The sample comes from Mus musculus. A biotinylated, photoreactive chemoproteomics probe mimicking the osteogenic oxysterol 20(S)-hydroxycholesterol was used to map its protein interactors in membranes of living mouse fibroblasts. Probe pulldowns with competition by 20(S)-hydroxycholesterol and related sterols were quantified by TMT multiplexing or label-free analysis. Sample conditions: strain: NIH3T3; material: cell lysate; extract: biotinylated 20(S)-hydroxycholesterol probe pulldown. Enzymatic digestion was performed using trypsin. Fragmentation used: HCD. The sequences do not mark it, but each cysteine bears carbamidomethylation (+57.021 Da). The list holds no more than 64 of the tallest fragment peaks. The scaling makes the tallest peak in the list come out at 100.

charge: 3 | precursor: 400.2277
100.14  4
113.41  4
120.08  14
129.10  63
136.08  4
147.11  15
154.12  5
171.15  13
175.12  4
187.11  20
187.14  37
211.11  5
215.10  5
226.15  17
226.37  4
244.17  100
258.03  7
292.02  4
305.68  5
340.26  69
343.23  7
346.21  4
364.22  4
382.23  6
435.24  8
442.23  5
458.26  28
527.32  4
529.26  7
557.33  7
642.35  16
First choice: IKGEVDVDVPK
P(correct): 99%
Mods: none
Precursor mass error: +0.6 ppm
Explained intensity: 52%
Bond coverage: 6 of 10
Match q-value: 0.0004
Taxon: Mus musculus
Measured neutral mass: 1197.661 Da
What each peak is: 129.10: y1-H2O | 147.11: y1 | 226.15: y2-H2O | 244.17: y2 | 343.23: y3 | 458.26: y4 | 527.32: b5 | 557.33: y5 | 642.35: b6